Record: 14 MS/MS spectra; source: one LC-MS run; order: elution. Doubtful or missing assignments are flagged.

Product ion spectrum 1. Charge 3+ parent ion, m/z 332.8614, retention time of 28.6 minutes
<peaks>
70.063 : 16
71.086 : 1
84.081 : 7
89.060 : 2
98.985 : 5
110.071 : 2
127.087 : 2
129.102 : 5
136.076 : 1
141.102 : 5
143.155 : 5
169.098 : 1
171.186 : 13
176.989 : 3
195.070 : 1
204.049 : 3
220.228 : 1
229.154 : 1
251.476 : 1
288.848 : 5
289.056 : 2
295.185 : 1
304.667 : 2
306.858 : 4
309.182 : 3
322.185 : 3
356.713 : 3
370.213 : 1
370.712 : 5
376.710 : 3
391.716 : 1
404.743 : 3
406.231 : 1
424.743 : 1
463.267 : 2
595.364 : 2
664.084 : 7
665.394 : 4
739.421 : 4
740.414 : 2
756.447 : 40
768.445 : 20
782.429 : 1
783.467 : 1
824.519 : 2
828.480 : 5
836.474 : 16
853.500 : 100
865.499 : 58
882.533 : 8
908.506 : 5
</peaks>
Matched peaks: none made
Sequence: no confident match

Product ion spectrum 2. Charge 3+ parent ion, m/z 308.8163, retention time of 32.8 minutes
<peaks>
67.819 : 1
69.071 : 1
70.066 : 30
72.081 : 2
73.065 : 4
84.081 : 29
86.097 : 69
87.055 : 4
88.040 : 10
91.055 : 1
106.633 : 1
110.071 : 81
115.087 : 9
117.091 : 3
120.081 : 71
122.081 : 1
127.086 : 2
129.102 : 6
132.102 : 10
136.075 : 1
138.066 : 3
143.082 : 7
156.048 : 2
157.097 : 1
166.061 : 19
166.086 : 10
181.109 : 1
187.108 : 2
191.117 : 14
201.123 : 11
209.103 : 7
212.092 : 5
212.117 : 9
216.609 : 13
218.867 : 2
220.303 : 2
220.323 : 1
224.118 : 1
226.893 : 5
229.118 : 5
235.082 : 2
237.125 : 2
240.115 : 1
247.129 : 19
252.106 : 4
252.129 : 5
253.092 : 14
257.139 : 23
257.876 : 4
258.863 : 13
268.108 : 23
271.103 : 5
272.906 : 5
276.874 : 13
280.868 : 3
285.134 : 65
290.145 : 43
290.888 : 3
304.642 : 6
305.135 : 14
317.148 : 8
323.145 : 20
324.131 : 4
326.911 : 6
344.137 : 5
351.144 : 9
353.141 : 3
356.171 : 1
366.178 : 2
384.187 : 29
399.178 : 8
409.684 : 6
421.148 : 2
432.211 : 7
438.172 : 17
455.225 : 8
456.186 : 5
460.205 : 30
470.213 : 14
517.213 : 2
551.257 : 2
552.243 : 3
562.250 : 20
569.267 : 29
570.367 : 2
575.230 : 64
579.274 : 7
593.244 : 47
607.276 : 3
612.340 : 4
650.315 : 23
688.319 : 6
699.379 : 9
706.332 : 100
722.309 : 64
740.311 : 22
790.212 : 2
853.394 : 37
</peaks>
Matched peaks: {"y1": 132.10, "y2": 247.13, "y3": 384.19, "y4": 455.23, "y5": 569.27, "y5²⁺": 285.13, "y6": 706.33, "y7": 853.39, "b3": 356.17, "b4": 470.21, "y2-H2O": 229.12, "y3-H2O": 366.18, "y5-H2O": 551.26, "y5-NH3": 552.24, "y6-H2O": 688.32, "a2": 191.12, "int(AH-CO)": 181.11, "int(AH)": 209.10, "int(HD)": 253.09, "int(HNA)": 323.15, "int(AHD)": 324.13, "int(FHN)": 399.18, "int(NAHD)": 438.17, "int(HNAH)": 460.21, "imm(L/I)": 86.10, "imm(N)": 87.06, "imm(D)": 88.04, "imm(H)": 110.07, "imm(F)": 120.08}
Sequence: AFHNAHDL
Confidence: almost certain
Theoretical neutral mass: 923.4250 Da
Mass error: +2.3 ppm

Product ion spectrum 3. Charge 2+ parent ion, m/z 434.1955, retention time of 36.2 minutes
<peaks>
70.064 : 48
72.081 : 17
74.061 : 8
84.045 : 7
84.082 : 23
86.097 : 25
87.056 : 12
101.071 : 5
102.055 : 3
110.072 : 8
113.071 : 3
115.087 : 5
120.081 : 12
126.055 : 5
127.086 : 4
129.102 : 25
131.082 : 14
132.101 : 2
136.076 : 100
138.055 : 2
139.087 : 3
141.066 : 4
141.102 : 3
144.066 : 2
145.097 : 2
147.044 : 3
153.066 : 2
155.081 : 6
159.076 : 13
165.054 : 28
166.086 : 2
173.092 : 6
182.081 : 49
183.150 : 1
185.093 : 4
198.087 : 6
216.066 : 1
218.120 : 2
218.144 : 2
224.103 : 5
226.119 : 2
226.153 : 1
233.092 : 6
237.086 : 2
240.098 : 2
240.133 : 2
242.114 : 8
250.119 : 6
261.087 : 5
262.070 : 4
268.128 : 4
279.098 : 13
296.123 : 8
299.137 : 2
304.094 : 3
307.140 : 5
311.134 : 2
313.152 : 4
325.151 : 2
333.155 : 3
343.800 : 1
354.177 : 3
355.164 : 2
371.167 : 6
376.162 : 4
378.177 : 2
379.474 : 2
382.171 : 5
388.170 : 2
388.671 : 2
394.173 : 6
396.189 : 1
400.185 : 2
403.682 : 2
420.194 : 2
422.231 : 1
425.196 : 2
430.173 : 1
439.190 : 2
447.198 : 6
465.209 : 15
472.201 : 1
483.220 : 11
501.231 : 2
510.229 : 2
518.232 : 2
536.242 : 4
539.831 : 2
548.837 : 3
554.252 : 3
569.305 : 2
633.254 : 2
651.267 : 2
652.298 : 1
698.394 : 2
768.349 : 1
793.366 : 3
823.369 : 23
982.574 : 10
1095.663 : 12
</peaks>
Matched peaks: {"y1": 182.08, "y2": 296.12, "y6": 652.30, "b2": 159.08, "b4": 313.15, "b5": 400.19, "b6": 501.23, "y2-NH3": 279.10, "b2-H2O": 141.07, "b3-H2O": 198.09, "b5-H2O": 382.17, "b6-H2O": 483.22, "b7-H2O": 554.25, "a2": 131.08, "p-H2O²⁺": 425.20, "int(GP-CO)": 127.09, "int(TA-CO)": 145.10, "int(GP)": 155.08, "int(TA)": 173.09, "int(PS)": 185.09, "int(SGP-H2O)": 224.10, "int(SGP)": 242.11, "imm(P)": 70.06, "imm(T)": 74.06, "imm(N)": 87.06, "imm(Y)": 136.08}
Sequence: ASGPSTANY
Confidence: almost certain
Theoretical neutral mass: 866.3770 Da
Mass error: -0.6 ppm

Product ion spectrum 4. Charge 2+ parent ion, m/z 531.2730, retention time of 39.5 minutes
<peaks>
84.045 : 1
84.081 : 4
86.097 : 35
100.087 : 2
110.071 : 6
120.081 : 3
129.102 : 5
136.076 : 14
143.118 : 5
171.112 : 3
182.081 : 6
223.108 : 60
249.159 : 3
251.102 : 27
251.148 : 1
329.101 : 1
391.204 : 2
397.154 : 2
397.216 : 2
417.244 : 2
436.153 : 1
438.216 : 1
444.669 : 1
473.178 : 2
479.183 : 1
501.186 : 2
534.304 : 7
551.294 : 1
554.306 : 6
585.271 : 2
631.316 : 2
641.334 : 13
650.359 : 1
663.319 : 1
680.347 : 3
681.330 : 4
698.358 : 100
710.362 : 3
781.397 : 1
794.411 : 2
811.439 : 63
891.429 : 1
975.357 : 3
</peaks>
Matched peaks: {"y3": 417.24, "y4": 554.31, "y5": 641.33, "y6": 698.36, "y7": 811.44, "b2": 251.10, "y6-H2O": 680.35, "y6-NH3": 681.33, "y7-NH3": 794.41, "y7-H2O²⁺": 397.22, "a2": 223.11, "int(IG-CO)": 143.12, "int(IG)": 171.11, "imm(E-H2O)": 84.05, "imm(L/I)": 86.10, "imm(H)": 110.07, "imm(Y)": 136.08}
Sequence: SYIGSHREL
Confidence: highly likely
Theoretical neutral mass: 1060.5302 Da
Mass error: +1.2 ppm

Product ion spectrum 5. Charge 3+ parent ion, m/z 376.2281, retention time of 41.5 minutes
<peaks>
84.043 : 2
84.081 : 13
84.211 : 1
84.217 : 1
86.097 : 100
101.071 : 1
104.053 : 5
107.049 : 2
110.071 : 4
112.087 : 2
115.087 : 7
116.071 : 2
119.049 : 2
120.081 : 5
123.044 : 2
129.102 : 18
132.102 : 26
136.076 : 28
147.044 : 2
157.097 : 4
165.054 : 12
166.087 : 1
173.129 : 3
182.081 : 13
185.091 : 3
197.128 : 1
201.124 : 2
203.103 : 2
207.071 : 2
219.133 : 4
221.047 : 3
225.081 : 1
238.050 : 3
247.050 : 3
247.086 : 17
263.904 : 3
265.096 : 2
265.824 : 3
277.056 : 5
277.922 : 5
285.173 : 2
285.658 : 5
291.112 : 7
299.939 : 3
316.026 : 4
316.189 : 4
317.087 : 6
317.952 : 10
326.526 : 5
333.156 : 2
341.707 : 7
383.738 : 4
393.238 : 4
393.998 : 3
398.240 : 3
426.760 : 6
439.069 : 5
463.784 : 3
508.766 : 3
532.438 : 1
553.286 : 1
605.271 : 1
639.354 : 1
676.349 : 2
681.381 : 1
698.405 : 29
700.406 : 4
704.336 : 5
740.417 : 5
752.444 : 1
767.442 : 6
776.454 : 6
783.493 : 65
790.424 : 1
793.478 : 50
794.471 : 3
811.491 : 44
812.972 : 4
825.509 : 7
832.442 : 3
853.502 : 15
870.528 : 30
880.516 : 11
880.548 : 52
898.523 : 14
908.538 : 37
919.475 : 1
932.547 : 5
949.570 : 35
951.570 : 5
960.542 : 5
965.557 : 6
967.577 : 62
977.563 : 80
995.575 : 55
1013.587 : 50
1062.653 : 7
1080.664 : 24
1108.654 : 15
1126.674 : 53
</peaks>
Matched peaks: {"y1": 132.10, "y2": 219.13, "y3": 316.19, "b4²⁺": 285.66, "b5": 698.41, "b6": 811.49, "b7": 908.54, "b8": 995.58, "y2-H2O": 201.12, "b4-NH3": 553.29, "b5-NH3": 681.38, "b6-H2O": 793.48, "b6-NH3": 794.47, "b8-H2O": 977.56, "a6": 783.49, "a7": 880.55, "a8": 967.58, "p": 1126.67, "imm(E-H2O)": 84.04, "imm(K-NH3)": 84.08, "imm(L/I)": 86.10, "imm(Q)": 101.07, "imm(R-NH3)": 112.09}
Sequence: RQREKLPSL
Confidence: highly likely
Theoretical neutral mass: 1125.6618 Da
Mass error: +0.6 ppm

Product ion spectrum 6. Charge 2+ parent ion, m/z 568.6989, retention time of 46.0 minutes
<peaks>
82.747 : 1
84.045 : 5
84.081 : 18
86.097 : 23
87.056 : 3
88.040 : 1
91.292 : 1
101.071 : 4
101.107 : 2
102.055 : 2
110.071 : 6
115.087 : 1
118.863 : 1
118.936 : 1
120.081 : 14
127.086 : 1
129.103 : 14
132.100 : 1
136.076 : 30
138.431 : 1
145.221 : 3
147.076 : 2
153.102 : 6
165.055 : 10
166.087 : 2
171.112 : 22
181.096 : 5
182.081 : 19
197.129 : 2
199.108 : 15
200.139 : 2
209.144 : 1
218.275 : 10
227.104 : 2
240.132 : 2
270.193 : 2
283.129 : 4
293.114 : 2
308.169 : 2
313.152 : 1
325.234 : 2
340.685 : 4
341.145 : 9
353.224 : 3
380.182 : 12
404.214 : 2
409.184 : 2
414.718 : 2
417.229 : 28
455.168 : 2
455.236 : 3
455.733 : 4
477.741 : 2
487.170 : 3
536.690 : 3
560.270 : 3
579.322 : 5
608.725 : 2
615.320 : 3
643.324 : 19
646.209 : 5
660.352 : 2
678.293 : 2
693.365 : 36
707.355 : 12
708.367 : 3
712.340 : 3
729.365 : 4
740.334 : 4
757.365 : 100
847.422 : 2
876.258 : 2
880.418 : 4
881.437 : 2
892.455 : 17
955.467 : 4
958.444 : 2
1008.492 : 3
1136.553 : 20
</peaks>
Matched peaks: none made
Sequence: not identified

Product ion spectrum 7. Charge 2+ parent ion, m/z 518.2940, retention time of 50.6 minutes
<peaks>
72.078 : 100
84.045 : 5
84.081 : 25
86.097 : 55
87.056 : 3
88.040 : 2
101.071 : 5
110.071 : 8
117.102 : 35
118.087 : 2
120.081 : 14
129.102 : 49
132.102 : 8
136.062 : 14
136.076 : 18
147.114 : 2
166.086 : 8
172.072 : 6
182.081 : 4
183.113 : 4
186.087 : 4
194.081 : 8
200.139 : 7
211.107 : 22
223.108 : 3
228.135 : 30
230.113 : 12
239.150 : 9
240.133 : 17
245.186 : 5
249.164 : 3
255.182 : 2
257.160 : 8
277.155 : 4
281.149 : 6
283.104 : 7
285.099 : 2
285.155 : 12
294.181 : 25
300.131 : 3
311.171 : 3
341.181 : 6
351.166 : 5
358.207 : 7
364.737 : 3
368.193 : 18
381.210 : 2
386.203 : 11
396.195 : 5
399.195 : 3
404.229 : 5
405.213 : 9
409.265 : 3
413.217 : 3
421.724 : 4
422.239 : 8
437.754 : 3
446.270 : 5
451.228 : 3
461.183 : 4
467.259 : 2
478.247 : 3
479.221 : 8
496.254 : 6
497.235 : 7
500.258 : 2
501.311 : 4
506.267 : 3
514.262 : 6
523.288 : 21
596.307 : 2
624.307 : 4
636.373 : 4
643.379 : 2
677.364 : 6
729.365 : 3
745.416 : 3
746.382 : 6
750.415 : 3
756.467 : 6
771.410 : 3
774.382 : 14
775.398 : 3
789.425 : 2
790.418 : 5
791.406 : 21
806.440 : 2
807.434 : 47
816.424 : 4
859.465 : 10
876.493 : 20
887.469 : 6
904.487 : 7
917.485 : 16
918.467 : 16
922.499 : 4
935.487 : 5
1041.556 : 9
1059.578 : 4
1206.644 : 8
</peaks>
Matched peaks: {"y1": 132.10, "y2": 245.19, "b6": 677.36, "b7": 791.41, "b8": 904.49, "b7-NH3": 774.38, "b8-NH3": 887.47, "a8": 876.49, "imm(K-NH3)": 84.08, "imm(L/I)": 86.10, "imm(N)": 87.06, "imm(D)": 88.04, "imm(Y)": 136.08}
Sequence: KYKDAANLL
Confidence: about even
Apparently also in the isolation window: VQGNITQKF, 2+, precursor 517.79. Ions: y1 166.09, b2 228.14, b3 285.16, y2 294.18, y3 422.24, y4 523.29, y5 636.37, y6 750.42, y7 807.43

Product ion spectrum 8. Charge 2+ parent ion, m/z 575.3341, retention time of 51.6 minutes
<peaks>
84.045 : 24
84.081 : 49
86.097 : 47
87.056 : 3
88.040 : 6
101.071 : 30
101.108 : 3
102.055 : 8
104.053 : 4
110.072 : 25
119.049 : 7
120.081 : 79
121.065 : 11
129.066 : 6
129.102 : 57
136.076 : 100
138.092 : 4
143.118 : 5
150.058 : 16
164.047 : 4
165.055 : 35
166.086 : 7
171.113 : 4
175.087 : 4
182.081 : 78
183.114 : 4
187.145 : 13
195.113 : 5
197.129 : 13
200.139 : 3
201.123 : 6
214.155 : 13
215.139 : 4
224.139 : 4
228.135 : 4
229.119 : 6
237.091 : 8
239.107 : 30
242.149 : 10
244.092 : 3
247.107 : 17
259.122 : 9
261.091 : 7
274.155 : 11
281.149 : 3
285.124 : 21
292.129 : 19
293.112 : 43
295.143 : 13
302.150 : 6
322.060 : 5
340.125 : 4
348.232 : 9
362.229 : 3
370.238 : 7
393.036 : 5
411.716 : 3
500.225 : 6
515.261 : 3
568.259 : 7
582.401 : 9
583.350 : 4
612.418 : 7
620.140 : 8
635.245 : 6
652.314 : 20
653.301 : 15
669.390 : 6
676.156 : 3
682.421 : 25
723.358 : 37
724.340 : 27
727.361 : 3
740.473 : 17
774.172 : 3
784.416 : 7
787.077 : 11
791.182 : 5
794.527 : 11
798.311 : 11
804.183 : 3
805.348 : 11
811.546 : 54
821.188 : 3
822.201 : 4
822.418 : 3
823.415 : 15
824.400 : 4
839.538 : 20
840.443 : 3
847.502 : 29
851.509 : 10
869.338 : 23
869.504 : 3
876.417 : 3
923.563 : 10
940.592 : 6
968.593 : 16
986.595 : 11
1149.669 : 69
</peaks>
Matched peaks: {"y1": 182.08, "b2": 215.14, "b5": 612.42, "b6": 740.47, "b7": 839.54, "b8": 968.59, "y2-H2O": 293.11, "b2-H2O": 197.13, "b6-NH3²⁺": 362.23, "a2": 187.15, "a7": 811.55, "a8": 940.59, "p": 1149.67, "imm(E-H2O)": 84.05, "imm(K-NH3)": 84.08, "imm(L/I)": 86.10, "imm(Q)": 101.07, "imm(K)": 101.11, "imm(E)": 102.06, "imm(Y)": 136.08}
Sequence: TLRKIQVEY
Confidence: about even

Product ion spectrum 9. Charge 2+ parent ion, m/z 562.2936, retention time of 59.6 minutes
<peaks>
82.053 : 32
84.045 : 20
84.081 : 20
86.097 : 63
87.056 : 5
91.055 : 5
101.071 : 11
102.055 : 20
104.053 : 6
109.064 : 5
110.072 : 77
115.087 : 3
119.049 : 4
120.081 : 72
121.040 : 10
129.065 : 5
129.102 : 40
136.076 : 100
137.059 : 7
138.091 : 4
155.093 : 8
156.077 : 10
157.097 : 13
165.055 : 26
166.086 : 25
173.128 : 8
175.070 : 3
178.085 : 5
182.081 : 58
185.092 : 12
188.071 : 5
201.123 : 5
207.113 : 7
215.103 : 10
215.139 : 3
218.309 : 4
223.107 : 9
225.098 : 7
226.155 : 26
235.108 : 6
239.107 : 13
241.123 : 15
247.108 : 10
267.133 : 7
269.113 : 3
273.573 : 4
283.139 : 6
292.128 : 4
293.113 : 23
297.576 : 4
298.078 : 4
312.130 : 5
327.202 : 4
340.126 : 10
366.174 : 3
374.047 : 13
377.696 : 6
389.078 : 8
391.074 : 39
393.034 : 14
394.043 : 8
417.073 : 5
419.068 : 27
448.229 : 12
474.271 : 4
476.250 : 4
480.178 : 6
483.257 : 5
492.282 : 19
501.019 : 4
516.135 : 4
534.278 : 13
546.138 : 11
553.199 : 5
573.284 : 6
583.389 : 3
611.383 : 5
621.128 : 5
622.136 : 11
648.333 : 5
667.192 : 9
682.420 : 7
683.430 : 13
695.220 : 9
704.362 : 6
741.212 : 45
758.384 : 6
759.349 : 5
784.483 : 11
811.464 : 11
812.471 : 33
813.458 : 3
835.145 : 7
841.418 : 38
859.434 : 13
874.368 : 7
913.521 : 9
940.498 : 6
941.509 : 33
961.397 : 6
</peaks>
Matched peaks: {"y1": 166.09, "y6": 648.33, "b2": 185.09, "b4": 476.25, "b7": 758.38, "b8": 859.43, "b8-H2O": 841.42, "b9-H2O": 940.50, "a2": 157.10, "int(PGQ)": 283.14, "int(PGQTV)": 483.26, "imm(Q-NH3)": 84.05, "imm(K-NH3)": 84.08, "imm(Q)": 101.07, "imm(F)": 120.08, "imm(Y)": 136.08}
Sequence: SPYKPGQTVF
Confidence: about even

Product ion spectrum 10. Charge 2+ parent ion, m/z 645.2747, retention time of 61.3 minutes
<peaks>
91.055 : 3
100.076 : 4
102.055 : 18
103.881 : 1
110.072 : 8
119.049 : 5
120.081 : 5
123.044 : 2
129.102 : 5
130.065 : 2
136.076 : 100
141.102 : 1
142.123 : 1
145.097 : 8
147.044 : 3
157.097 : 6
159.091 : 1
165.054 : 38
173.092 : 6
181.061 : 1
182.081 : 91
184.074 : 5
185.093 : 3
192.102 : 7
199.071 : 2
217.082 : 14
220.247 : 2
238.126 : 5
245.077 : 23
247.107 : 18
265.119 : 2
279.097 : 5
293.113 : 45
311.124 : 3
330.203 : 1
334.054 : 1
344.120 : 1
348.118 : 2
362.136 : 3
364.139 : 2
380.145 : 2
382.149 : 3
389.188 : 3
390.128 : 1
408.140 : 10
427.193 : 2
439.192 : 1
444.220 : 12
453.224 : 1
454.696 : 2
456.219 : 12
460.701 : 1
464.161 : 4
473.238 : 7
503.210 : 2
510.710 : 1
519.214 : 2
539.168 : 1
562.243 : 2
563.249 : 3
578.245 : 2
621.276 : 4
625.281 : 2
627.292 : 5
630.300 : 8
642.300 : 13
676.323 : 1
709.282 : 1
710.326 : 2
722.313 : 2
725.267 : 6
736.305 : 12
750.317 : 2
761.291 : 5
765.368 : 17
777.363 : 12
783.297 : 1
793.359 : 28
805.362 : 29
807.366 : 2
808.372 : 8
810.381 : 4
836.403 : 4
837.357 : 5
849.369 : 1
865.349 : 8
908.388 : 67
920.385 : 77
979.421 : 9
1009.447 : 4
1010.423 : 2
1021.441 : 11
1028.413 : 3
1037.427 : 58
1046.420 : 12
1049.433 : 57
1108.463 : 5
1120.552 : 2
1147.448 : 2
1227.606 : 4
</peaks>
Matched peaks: none made
Sequence: no reliable match

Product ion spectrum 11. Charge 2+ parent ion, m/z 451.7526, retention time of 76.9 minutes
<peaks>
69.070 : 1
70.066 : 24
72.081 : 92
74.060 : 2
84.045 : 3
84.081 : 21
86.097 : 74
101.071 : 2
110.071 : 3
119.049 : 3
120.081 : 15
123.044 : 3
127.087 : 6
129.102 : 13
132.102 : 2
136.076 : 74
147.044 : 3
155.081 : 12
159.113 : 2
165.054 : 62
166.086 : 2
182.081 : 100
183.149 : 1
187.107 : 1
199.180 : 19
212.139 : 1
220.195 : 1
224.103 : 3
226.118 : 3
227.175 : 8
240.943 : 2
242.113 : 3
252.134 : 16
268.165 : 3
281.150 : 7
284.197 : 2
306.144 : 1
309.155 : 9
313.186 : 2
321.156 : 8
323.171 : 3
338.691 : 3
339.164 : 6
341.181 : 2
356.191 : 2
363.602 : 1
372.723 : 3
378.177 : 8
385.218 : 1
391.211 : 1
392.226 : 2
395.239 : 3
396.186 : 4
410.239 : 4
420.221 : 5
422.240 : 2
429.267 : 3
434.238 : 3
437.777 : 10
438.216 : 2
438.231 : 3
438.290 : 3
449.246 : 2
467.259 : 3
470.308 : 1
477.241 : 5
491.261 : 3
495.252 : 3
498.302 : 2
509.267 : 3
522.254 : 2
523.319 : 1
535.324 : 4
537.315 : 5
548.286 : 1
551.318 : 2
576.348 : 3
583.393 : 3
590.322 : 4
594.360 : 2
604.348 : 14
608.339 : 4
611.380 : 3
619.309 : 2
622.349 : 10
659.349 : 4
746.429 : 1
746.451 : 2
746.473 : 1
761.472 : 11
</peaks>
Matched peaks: {"y1": 182.08, "y2": 281.15, "y5": 522.25, "y6": 619.31, "b2": 227.18, "b3": 284.20, "b6": 535.32, "b7": 622.35, "b7-H2O": 604.35, "a2": 199.18, "a7": 594.36, "int(GP-CO)": 127.09, "int(GP)": 155.08, "int(SV-CO)": 159.11, "int(SV)": 187.11, "int(PGS-H2O)": 224.10, "int(PGS)": 242.11, "int(GPP)": 252.13, "int(LGP)": 268.17, "int(GPPG)": 309.16, "int(PPGS)": 339.16, "int(PGSV)": 341.18, "int(PPGSV)": 438.23, "imm(P)": 70.07, "imm(V)": 72.08, "imm(L/I)": 86.10, "imm(Y)": 136.08}
Sequence: ILGPPGSVY
Confidence: highly likely
Theoretical neutral mass: 901.4909 Da
Mass error: -0.3 ppm

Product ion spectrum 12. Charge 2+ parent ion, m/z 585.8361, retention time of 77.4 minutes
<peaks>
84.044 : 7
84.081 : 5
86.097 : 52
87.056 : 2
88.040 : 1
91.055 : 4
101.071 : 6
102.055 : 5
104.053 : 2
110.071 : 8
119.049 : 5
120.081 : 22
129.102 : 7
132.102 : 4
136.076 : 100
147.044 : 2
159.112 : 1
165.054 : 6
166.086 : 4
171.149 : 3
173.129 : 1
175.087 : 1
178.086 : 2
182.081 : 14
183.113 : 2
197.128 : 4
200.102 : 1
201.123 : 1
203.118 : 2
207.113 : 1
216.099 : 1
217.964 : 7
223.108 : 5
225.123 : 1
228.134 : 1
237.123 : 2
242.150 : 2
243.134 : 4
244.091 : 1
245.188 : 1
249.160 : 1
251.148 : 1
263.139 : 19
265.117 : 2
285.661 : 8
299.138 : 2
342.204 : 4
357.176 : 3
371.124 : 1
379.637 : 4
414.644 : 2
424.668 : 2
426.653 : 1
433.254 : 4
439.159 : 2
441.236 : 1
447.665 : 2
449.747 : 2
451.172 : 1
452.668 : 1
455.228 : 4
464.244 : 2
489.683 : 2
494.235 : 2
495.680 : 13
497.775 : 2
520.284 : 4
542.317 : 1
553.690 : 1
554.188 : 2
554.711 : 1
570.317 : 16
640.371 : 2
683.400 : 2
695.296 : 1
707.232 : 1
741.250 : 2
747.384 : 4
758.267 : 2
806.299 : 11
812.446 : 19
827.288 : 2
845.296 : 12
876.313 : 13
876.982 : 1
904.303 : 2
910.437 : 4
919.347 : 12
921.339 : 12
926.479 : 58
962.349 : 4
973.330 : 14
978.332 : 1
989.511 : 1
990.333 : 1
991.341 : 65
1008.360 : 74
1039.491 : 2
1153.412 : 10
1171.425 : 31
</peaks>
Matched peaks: {"y1": 132.10, "y2": 245.19, "b3": 433.25, "b4": 570.32, "b4²⁺": 285.66, "b5": 683.40, "b5²⁺": 342.20, "b6": 812.45, "b7": 926.48, "b8²⁺": 520.28, "b7-NH3²⁺": 455.23, "a4": 542.32, "int(LEN)": 357.18, "int(HLEN)": 494.24, "imm(E-H2O)": 84.04, "imm(L/I)": 86.10, "imm(N)": 87.06, "imm(E)": 102.06, "imm(H)": 110.07, "imm(Y)": 136.08}
Sequence: RYIHLENLL
Confidence: more likely than not

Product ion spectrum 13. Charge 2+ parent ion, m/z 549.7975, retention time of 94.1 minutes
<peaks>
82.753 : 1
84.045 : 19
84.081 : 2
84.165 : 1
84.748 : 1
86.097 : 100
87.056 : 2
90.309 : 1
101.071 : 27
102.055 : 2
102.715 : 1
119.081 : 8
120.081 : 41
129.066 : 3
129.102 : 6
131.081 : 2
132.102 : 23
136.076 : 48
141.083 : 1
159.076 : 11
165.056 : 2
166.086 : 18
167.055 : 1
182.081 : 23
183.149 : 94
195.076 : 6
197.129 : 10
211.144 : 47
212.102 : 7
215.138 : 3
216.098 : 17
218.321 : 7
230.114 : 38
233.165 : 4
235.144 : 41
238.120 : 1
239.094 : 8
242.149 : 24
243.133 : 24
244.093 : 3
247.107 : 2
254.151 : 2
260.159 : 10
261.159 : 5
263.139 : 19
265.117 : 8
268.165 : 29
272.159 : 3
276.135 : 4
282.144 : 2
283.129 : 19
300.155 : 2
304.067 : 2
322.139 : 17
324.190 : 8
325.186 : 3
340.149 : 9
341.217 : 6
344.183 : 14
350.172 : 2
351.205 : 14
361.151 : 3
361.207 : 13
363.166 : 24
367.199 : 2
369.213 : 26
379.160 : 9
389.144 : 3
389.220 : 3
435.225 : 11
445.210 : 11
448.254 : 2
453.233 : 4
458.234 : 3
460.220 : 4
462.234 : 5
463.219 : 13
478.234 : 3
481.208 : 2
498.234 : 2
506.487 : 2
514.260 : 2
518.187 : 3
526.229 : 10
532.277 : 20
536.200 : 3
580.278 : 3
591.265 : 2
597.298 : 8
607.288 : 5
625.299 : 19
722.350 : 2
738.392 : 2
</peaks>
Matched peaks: {"y1": 132.10, "y2": 260.16, "y3": 361.21, "b2": 263.14, "b3": 350.17, "b4": 478.23, "b5": 625.30, "b6": 738.39, "y2-H2O": 242.15, "y2-NH3": 243.13, "y3-NH3": 344.18, "b4-H2O": 460.22, "b5-H2O": 607.29, "a2": 235.14, "int(YSQ-H2O)": 361.15, "int(SQF)": 363.17, "int(YSQ)": 379.16, "int(QFI)": 389.22, "int(YSQF)": 526.23, "imm(Q-NH3)": 84.05, "imm(L/I)": 86.10, "imm(Q)": 101.07, "imm(F)": 120.08, "imm(Y)": 136.08}
Sequence: VYSQFITQL
Confidence: almost certain
Theoretical neutral mass: 1097.5757 Da
Mass error: +4.3 ppm

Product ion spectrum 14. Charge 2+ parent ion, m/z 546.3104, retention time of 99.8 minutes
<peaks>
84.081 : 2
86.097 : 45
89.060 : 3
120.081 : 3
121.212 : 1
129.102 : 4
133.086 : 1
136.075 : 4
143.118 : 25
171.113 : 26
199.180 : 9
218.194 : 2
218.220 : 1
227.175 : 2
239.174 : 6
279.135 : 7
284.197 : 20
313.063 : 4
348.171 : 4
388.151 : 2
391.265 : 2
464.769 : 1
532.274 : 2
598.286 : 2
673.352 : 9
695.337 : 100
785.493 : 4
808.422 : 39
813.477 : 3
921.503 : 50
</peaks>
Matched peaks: {"y5": 598.29, "y6": 695.34, "y7": 808.42, "y8": 921.50, "b2": 171.11, "b3": 284.20, "a2": 143.12, "int(LI-CO)": 199.18, "int(LI)": 227.18, "imm(L/I)": 86.10, "imm(F)": 120.08}
Sequence: GLILPPTFSF
Confidence: more likely than not
Other possibilities: GILLGYPVPY [less likely]
Another sequence also explains some of the peaks.

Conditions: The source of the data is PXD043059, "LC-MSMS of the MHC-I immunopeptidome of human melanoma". Taxon: Homo sapiens. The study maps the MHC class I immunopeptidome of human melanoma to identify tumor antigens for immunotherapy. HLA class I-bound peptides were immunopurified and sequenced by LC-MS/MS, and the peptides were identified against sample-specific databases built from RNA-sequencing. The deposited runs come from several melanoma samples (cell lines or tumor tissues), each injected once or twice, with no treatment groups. Experimental condition: extract: MHC class I immunoprecipitated peptides. Digestion protocol: none (no protease). Tandem mass spectra were obtained on orbitrap.